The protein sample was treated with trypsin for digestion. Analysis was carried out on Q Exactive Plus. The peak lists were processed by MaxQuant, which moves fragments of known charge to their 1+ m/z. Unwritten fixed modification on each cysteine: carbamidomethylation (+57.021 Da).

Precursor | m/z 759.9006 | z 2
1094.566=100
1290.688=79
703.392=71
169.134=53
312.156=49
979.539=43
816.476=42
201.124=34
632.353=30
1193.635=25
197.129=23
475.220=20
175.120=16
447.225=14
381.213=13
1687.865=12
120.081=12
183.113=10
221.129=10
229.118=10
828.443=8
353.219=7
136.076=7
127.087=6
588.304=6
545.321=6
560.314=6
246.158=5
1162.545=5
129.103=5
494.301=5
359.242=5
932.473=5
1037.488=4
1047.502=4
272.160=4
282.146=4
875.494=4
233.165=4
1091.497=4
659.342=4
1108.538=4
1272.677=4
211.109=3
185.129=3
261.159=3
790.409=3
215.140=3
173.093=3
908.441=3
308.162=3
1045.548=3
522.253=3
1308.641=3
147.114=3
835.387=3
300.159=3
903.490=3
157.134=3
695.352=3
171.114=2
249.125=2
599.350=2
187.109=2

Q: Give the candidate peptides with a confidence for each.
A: EVPVDYLASWLAR (confidence 99%)

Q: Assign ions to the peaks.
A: imm Y 136.076, internal LA-CO 157.134, internal VP-CO 169.134, y1 175.120, internal LA 185.129, internal VP 197.129, a2 201.124, b2-H2O 211.109, b2 229.118, y2 246.158, internal LAS 272.160, b3-H2O 308.162, internal PVD 312.156, y3 359.242, internal PVDY 475.220, b5-H2O 522.253, y4 545.321, internal PVDYL 588.304, y5 632.353, internal PVDYLA 659.342, y6 703.392, y7 816.476, y8 979.539, y9 1094.566, y10 1193.635, y11-H2O 1272.677, y11 1290.688

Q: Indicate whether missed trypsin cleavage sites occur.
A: It has none.